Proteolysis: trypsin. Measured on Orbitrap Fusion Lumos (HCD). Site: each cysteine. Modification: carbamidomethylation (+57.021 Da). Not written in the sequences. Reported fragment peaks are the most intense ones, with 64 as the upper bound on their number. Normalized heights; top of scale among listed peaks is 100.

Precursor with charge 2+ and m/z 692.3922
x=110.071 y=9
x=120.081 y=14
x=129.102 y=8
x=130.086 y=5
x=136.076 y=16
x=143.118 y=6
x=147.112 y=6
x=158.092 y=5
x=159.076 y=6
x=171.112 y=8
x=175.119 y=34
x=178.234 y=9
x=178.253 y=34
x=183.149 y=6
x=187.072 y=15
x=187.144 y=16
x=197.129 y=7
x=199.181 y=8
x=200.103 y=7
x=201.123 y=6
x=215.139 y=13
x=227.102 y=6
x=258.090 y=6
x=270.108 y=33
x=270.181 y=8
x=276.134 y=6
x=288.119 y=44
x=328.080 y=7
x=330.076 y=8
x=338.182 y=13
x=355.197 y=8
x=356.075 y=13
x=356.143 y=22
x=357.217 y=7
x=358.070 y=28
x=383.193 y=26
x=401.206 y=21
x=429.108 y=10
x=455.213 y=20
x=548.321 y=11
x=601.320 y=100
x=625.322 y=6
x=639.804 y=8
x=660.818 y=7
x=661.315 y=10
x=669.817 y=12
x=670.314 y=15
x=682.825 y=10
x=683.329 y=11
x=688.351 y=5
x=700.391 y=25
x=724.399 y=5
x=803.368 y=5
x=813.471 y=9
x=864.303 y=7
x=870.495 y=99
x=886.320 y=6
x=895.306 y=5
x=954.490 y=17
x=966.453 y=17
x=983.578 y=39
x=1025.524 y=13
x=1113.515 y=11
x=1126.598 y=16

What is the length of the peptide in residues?
Residue count: 13.

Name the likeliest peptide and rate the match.
GETLIGLVPEEVK
Probability: 0.99
Alternatives: -

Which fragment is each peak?
129.102 → y1-H2O
130.086 → y1-NH3
143.118 → int IG-CO
147.112 → y1
159.076 → a2
171.112 → int IG
187.072 → b2
187.144 → int TL-CO
197.129 → int VP
215.139 → int TL
227.102 → int PE
270.108 → b3-H2O
270.181 → int GLV
288.119 → b3
356.143 → int PEE
357.217 → y3-H2O
383.193 → b4-H2O
401.206 → b4
455.213 → int VPEE
601.320 → y5
700.391 → y6
813.471 → y7
870.495 → y8
983.578 → y9

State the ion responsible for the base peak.
The peak at m/z 601.320 belongs to y5, i.e. the last 5 residues (PEEVK), charge 1+.

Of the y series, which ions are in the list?
y1, y5, y6, y7, y8 and y9.

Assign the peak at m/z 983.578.
The peak at m/z 983.578 is assigned to y9, which represents the last 9 residues (IGLVPEEVK), charge 1+.